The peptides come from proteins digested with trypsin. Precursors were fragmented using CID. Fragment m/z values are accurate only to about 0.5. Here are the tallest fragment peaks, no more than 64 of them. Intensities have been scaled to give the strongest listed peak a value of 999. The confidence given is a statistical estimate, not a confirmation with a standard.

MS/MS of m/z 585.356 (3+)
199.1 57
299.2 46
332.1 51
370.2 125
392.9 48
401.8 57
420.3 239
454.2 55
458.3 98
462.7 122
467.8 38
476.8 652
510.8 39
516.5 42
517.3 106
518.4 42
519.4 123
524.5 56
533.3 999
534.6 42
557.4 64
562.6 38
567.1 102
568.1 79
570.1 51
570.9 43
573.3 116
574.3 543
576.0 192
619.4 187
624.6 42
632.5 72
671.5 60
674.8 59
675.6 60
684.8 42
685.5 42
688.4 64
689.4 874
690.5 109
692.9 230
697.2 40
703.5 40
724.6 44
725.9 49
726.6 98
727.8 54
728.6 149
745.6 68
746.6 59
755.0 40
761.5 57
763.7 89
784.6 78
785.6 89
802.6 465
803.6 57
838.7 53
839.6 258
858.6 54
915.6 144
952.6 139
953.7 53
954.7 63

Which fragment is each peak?
299.2 y_2; 370.2 y_3; 517.3 y_4; 574.3 y_5; 689.4 y_6; 802.6 y_7; 915.6 y_8; 458.3 y_8 2+; 726.6 b_7; 839.6 b_8; 420.3 b_8 2+; 952.6 b_9; 476.8 b_9 2+; 533.3 b_10 2+; 619.4 b_12 2+; 692.9 b_13 2+; 462.7 b_13 3+; 728.6 b_14 2+; 785.6 b_15 2+; 518.4 y_4 isotope; 690.5 y_6 isotope; 803.6 y_7 isotope; 953.7 b_9 isotope

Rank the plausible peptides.
1) AK(+8.01)K(+8.01)PTALIILDGFANR(+10.01)	99%

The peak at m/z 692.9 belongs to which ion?
That's b_13 2+ at m/z 692.9, in other words the first 13 residues (AKKPTALIILDGF), charge 2+.

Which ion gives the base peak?
That's b_10 2+ at m/z 533.3, in other words the first 10 residues (AKKPTALIIL), charge 2+.

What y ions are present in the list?
y2, y3, y4, y5, y6, y7 and y8.